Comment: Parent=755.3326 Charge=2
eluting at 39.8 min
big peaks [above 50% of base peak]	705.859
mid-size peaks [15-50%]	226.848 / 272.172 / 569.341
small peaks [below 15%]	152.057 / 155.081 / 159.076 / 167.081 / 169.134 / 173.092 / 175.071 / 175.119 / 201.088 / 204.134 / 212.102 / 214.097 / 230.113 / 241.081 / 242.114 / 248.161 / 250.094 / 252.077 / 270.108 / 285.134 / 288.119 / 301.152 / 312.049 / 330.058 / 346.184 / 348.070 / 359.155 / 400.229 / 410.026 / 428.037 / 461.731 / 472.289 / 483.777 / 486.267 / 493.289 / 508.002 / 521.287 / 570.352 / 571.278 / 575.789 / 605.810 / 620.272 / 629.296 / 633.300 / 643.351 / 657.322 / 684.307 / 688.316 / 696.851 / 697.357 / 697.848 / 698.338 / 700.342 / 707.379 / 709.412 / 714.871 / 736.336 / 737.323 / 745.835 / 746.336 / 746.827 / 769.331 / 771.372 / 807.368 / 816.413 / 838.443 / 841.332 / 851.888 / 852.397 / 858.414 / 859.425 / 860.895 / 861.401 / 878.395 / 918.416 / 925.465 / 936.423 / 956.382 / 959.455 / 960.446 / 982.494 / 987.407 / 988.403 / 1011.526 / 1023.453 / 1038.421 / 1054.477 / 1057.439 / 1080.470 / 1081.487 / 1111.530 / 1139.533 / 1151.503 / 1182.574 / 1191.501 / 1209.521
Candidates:
1) ATDALC[Carbamidomethyl]NYDGPQGK - fairly high
Chemical formula: C62H96N18O24S; Monoisotopic mass: 1508.6566 Da; Matched intensity: 9%; Cleavages seen: 7 of 13; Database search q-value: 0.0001; Protein match: Valine--pyruvate aminotransferase (avtA, P09053); Protein positions: 63-76; Organism: Escherichia coli; Measured neutral mass: 1508.651 Da; Order not fixed by the main ion series: A1-T2, N7-D9, G10-Q12, G13-K14
Fragment assignments:
precursor-H2O(2+)	746.336
b_2	173.092
y_9	1038.421
precursor-NH3(2+)	746.827
y_8	878.395
y_2	204.134
y_5	486.267
b_3-H2O	270.108
b_3	288.119
y_10	1151.503
b_4	359.155
b_2-H2O	155.081

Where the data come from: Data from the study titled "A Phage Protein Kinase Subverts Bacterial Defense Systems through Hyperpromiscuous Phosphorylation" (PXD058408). Derived from Escherichia coli. Protease: trypsin. Fragmented by HCD.